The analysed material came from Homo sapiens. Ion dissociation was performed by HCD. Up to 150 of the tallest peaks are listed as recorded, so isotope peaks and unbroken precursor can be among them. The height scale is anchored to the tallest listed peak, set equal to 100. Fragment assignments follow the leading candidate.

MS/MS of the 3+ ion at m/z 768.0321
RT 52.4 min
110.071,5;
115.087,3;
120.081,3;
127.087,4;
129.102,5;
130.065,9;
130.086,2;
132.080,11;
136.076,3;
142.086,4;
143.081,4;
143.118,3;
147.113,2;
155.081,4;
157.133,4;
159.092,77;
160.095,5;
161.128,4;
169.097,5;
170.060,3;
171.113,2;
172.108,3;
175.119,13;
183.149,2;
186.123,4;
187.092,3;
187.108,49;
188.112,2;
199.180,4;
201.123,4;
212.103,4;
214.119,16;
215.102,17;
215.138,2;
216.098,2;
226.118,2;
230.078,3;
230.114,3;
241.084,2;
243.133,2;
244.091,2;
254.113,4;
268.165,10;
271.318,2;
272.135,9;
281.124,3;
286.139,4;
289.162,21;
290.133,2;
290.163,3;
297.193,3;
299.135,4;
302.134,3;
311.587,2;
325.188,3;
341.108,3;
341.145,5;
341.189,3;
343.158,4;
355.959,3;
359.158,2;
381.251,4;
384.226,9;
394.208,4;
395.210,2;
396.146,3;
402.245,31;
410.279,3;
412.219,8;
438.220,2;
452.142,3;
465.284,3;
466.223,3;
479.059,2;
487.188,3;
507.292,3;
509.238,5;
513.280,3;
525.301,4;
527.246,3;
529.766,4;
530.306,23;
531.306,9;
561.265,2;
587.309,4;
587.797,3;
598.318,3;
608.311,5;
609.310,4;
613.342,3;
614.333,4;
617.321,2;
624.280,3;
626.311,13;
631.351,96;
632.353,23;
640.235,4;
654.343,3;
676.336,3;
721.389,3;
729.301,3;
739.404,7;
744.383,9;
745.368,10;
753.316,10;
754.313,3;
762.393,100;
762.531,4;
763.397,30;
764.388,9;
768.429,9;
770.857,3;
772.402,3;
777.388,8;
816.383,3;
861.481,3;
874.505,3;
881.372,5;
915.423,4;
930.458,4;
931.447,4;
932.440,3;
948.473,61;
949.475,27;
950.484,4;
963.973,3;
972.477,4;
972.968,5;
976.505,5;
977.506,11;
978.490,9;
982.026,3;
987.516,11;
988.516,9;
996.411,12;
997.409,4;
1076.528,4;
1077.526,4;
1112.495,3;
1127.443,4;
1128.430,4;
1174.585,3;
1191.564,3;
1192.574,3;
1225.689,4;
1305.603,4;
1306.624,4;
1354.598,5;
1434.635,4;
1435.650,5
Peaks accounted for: int GP-CO = 127.087, int GL-CO = 143.118, int GP = 155.081, imm. W = 159.092, imm. W 13C = 160.095, int GL = 171.113, y1 = 175.119, a2 = 187.108, a2 13C = 188.112, int GPG = 212.103, b2 = 215.102, int LE-CO = 215.138, int DN = 230.078, int TQ = 230.114, int LE = 243.133, int PGL = 268.165, y2-NH3 = 272.135, y2 = 289.162, y2 13C = 290.163, int SGPG = 299.135, b3 = 302.134, int GPGL = 325.188, b4-H2O = 341.145, b4 = 359.158, int PGLL = 381.251, y3 = 402.245, y7-NH3++ = 466.223, y4-NH3 = 513.280, y8-H2O++ = 529.766, y4 = 530.306, y4 13C = 531.306, a7 = 598.318, b7-H2O = 608.311, y5-H2O = 613.342, y5-NH3 = 614.333, b7 = 626.311, y5 = 631.351, y5 13C = 632.353, b8-H2O = 721.389, b8 = 739.404, y6-H2O = 744.383, y6-NH3 = 745.368, y6 = 762.393, y6 13C = 763.397, y15-NH3++ = 915.423, y7-H2O = 930.458, y7-NH3 = 931.447, y7 = 948.473, y7 13C = 949.475, y7 13C2 = 950.484, y16++ = 972.477, y8 = 1076.528, y8 13C = 1077.526, b11 = 1112.495, y10 = 1305.603, b13 = 1354.598, y11 = 1434.635, y11 13C = 1435.650
Ranked matches: {"N[+0.9840]VSGPGLLEEDNQWMTQINR": 0.99}
PTMs: deamidation on N1; Formula: C97H152N28O35S; Calculated mass: 2301.0696 Da; Bonds covered: 16 of 19; Taxon: Homo sapiens; Neutral mass: 2301.074 Da